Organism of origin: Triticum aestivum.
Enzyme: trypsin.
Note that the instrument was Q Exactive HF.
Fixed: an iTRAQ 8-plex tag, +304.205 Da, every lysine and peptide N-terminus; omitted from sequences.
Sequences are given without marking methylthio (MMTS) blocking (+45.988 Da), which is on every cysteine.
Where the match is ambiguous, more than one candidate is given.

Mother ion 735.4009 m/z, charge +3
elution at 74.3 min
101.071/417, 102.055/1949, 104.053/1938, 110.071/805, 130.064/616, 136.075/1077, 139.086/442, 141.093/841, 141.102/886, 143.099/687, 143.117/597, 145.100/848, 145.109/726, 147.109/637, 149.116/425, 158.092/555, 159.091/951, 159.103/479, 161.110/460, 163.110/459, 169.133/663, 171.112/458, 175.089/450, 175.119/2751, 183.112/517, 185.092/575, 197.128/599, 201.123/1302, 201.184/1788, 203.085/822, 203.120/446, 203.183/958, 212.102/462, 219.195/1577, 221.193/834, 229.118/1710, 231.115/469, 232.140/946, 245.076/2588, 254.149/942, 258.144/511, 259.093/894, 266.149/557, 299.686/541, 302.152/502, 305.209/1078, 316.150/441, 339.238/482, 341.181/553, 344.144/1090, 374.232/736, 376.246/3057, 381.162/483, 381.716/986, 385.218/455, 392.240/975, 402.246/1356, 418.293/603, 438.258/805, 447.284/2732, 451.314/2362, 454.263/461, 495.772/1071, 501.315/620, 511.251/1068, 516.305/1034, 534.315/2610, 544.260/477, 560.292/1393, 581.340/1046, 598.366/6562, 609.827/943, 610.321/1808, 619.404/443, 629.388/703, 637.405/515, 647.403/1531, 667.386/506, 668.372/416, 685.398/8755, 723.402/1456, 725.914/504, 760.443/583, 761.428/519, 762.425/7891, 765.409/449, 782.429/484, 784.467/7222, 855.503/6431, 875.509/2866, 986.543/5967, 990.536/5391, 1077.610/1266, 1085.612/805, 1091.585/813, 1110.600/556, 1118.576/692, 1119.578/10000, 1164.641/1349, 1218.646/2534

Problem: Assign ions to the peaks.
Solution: 175.119 y1+, 232.140 y2+, 402.246 y4+, 501.315 y5+, 598.366 y6+, 299.686 y6++, 685.398 y7+, 784.467 y8+, 855.503 y9+, 986.543 y10+, 1085.612 y11+, 610.321 y18+++, 376.246 b1+, 447.284 b2+, 534.315 b3+, 647.403 b4+, 762.425 b5+, 875.509 b6+, 990.536 b7+, 1119.578 b8+, 1218.646 b9+, 158.092 y1-NH3+, 385.218 y4-NH3+, 581.340 y6-NH3+, 667.386 y7-H2O+, 668.372 y7-NH3+, 516.305 b3-H2O+, 629.388 b4-H2O+, 619.404 a4+, 1091.585 a8+, 143.117 int(AV-CO), 169.133 int(PV-CO), 171.112 int(AV), 175.089 int(MA-CO), 183.112 int(SL-H2O), 185.092 int(SP), 197.128 int(PV), 201.123 int(SL), 203.085 int(MA), 203.120 int(VM-CO), 229.118 int(LD), 231.115 int(VM), 245.076 int(DE), 254.149 int(PVG), 258.144 int(AVS), 302.152 int(VMA), 316.150 int(SLD), 341.181 int(SPVG), 344.144 int(DLD), 102.055 imm(E), 104.053 imm(M)

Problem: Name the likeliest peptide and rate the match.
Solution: AASLDLDEVMAVSPVGLGR (99%)